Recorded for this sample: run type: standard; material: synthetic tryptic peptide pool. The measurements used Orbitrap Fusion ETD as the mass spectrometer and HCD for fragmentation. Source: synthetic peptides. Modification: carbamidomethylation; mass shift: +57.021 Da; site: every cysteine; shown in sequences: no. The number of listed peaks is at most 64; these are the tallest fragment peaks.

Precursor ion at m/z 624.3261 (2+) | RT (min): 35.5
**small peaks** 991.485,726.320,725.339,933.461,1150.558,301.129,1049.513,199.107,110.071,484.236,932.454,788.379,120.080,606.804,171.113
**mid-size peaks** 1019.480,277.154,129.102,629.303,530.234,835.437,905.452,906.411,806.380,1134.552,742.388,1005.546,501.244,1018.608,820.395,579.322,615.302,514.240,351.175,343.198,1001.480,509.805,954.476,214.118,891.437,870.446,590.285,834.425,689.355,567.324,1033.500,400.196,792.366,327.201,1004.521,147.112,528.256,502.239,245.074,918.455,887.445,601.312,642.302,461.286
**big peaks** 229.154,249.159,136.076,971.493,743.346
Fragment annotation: 229.154 y2, 343.198 y3, 579.322 y5, 742.388 y6, 870.446 y7, 971.493 y8, 1134.552 y9, 277.154 b2, 806.380 b6, 905.452 b7, 1019.480 b8, 954.476 y8-NH3, 788.379 b6-H2O, 887.445 b7-H2O, 1001.480 b8-H2O, 501.244 b8-H2O^2, 249.159 a2, 991.485 a8, 214.118 int(VN), 301.129 int(YH), 351.175 int(HVN), 400.196 int(YHV), 514.240 int(YHVN), 528.256 int(QYHV), 530.234 int(TQYH), 110.071 Imm-H, 136.076 Imm-Y
Putative peptide: LYTQYHVNPL
ID confidence: 0.99
Other candidates: none found
PTMs: none; Error: +2.4 ppm; Backbone bonds with an ion: 8 of 9; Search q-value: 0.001; Precursor neutral mass: 1246.638 Da; Order taken from the database: P9-L10